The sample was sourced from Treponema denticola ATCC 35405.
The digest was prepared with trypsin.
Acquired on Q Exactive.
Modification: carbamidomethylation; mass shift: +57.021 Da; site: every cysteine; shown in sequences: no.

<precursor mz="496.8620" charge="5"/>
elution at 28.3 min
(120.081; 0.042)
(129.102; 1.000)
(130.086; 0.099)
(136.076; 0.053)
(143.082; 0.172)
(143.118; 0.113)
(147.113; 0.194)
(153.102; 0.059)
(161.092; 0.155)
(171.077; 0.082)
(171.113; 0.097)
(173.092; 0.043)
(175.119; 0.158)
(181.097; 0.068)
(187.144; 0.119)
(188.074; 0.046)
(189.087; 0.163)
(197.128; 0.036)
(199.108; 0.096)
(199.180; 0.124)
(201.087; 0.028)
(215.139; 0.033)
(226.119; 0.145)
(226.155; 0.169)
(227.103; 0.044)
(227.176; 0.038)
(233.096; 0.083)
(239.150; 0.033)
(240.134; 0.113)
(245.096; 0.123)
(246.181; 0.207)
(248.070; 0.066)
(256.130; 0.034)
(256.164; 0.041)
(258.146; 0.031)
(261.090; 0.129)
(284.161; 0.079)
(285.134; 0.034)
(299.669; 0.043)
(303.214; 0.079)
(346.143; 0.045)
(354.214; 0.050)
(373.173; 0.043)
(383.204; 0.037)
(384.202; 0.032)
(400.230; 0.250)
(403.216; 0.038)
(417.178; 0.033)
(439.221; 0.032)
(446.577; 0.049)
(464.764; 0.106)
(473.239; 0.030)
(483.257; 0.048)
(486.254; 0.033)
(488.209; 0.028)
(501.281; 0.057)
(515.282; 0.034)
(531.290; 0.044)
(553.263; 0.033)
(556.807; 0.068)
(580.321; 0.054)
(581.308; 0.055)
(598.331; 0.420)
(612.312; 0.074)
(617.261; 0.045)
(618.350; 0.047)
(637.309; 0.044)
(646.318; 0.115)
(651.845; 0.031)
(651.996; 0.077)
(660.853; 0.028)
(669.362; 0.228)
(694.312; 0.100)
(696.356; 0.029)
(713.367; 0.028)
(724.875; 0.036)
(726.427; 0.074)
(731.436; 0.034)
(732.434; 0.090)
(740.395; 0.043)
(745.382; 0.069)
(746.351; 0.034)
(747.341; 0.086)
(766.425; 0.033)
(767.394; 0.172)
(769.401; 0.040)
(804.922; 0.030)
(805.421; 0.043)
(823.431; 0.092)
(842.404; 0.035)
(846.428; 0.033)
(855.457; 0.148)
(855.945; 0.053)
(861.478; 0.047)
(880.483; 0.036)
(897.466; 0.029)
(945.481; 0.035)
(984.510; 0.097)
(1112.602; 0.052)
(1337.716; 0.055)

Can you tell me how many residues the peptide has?
The peptide is 22 residues long.

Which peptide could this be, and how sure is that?
STIPKPM[Oxidation]TAAEPQKEEKPTPQR
Estimated probability: 0.99

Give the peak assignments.
y(5) (598.331); y(3) (400.230); y(11)^2 (669.362); b(2) (189.087); y(1) (175.119); a(2) (161.092); y(8) (984.510); b(2)-H2O (171.077); b(3)-H2O (284.161); y(17)^3 (651.996); y(6) (726.427); y(9)^2 (556.807); y(4) (501.281); y(5)-NH3 (581.308); y(11) (1337.716); y(5)-H2O (580.321); y(9) (1112.602); internal-PQK (354.214); y(11)^3 (446.577); internal-EPQK (483.257); internal-PM[Oxidation]T (346.143); internal-PM[Oxidation]TAAE (617.261); internal-PQKEEK (740.395); y(5)^2 (299.669); y(14)^2 isotope (805.421); internal-TAAE (373.173); y(13)^2 (769.401); y(3)-NH3 (383.204); y(12)-H2O^2 (724.875); internal-KEEK (515.282); internal-PM[Oxidation]TA (417.178); y(14)^2 (804.922); y(11)-NH3^2 (660.853)

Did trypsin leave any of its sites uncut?
Yes: after K14 (1 in all).

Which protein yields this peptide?
Protein-glutamate methylesterase/protein-glutamine glutaminase (cheB, P62646), residues 156 to 177.

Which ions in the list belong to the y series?
y1, y3, y4, y5, y6, y8, y9, y11, y13, y14 and y17.